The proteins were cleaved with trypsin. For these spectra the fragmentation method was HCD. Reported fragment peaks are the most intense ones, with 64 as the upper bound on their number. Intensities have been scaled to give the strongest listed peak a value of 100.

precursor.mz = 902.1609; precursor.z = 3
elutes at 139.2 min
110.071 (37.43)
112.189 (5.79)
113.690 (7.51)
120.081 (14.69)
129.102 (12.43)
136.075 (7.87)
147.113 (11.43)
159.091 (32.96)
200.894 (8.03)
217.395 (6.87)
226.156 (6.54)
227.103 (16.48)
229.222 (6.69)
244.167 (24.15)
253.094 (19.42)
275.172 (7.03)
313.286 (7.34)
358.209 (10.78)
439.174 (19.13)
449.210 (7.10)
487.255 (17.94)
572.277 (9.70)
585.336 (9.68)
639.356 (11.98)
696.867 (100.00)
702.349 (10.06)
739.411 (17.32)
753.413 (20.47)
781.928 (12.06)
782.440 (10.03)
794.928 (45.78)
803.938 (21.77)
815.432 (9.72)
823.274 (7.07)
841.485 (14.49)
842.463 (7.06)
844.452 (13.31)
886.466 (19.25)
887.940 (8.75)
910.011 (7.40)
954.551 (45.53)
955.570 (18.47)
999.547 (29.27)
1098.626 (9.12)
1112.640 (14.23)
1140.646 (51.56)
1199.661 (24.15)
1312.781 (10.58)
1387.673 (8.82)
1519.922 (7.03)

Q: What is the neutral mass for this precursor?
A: (m/z − 1.00728) × 3 = 2703.461 Da.

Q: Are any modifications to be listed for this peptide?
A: Yes, specifically deamidation on N11.

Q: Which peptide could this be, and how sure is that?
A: LLDRETLLWHN[+0.9840]ITVIATEINNPK
Posterior probability: 99%

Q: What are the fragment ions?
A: {"696.867": "b11^2+", "1140.646": "b9", "794.928": "b13-H2O^2+", "954.551": "b8", "110.071": "H immonium", "159.091": "W immonium", "999.547": "y9", "244.167": "y2", "1199.661": "y11", "803.938": "b13^2+", "753.413": "b12^2+", "253.094": "HN[+0.9840] internal", "886.466": "y8", "439.174": "WHN[+0.9840] internal", "841.485": "b7", "844.452": "b14-H2O^2+", "129.102": "y1-H2O", "639.356": "b10^2+", "147.113": "y1", "358.209": "y3", "815.432": "y7", "585.336": "y5", "1098.626": "y10", "910.011": "b15^2+", "226.156": "y2-H2O"}

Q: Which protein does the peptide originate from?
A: Cadherin-6 (CDH6, P55285), residues 445 to 467.

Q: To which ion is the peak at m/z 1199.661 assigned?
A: The ion observed at m/z 1199.661 is y11. It represents the last 11 residues (TVIATEINNPK), charge 1+.